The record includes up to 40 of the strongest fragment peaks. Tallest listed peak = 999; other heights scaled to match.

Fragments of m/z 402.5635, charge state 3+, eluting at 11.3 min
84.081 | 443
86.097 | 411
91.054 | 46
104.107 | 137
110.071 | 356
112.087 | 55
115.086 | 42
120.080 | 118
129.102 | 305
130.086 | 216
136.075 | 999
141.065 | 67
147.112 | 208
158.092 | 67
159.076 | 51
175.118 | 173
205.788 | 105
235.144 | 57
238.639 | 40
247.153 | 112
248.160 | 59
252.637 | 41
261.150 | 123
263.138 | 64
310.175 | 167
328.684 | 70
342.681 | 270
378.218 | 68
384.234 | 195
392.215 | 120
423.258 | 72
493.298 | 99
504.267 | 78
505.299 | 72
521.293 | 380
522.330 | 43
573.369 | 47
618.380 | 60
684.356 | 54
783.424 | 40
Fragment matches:
84.081  Imm-K-NH3
86.097  Imm-L/I
110.071  Imm-H
112.087  Imm-R-NH3
129.102  y(1)-H2O
130.086  y(1)-NH3
136.075  Imm-Y
147.112  y(1)
235.144  internal YV-CO
252.637  b(4)-NH3^2+
261.150  b(4)^2+
263.138  internal YV
310.175  y(2)
342.681  b(5)^2+
384.234  b(3)
392.215  b(6)^2+
423.258  y(3)
493.298  a(4)
504.267  b(4)-NH3
505.299  y(4)-NH3
521.293  b(4)
522.330  y(4)
684.356  b(5)
783.424  b(6)
Sequence: RLNHYVLYK
Reliability: near certain, 99%
Mods: none
Calculated monoisotopic mass: 1204.6717 Da
Matched intensity: 79%
Cleavages seen: 6 of 8
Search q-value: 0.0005
Measured neutral mass: 1204.669 Da
Order not fixed by the main ion series: R1-N3

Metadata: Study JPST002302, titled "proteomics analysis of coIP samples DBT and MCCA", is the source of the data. Taxon: Mus musculus. Experimental condition: genotype: wild type; treatment: anti-MCCA antibody pull-down. The protease used was trypsin. How were the spectra acquired? On Q Exactive, using HCD.